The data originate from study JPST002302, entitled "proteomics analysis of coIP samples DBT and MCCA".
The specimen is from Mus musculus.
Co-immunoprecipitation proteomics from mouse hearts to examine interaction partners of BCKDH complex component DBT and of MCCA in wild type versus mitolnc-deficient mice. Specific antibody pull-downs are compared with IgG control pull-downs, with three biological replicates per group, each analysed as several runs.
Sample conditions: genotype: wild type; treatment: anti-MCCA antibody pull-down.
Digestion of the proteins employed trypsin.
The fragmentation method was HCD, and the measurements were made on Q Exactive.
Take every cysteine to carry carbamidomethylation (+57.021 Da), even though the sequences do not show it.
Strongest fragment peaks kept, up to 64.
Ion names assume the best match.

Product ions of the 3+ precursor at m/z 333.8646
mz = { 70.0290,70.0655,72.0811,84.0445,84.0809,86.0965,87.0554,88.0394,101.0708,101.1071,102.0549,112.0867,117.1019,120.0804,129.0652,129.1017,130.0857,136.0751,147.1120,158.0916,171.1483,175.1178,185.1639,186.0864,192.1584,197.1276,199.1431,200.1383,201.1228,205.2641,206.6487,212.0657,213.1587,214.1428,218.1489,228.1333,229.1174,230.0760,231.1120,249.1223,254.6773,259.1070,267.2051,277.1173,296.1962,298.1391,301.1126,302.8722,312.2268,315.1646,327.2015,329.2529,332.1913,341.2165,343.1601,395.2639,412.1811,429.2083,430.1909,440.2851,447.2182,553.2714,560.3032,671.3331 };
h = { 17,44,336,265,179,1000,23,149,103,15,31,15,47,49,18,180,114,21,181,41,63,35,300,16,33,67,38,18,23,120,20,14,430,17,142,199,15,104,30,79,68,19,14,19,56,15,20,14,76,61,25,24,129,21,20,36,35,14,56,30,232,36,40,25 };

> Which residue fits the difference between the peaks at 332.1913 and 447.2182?
The gap comes to 115.0269. The residue that fits is aspartate (D), residue mass 115.0269.

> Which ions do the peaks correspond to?
y1 +K 147.1120; y2 +A 218.1489; y3 +N 332.1913; y4 +D 447.2182; y5 +I 560.3032; b2 +LV 213.1587; b3 +V 312.2268; b4 +Q 440.2851; y1-H2O 129.1017; y1-NH3 130.0857; y2-H2O 200.1383; y2-NH3 201.1228; y3-NH3 315.1646; y4-H2O 429.2083; y4-NH3 430.1909; y6-NH3 671.3331; a2 185.1639; internal NA-CO 158.0916; internal VV-CO 171.1483; internal NA 186.0864; internal VV 199.1431; internal VQ 228.1333; internal ID 229.1174; internal DN 230.0760; internal DNA 301.1126; internal VVQ 327.2015; internal VQI 341.2165; internal IDN 343.1601; Imm-V 72.0811; Imm-Q-NH3 84.0445; Imm-K-NH3 84.0809; Imm-L/I 86.0965; Imm-N 87.0554; Imm-D 88.0394; Imm-Q 101.0708; Imm-K 101.1071

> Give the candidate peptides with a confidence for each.
LVVQIDNAK
Match confidence: 0.99
Competing matches: n/a

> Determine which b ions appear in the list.
b2, b3 and b4.

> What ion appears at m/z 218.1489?
At m/z 218.1489 the ion is y2, which denotes the last 2 residues (AK), charge 1+.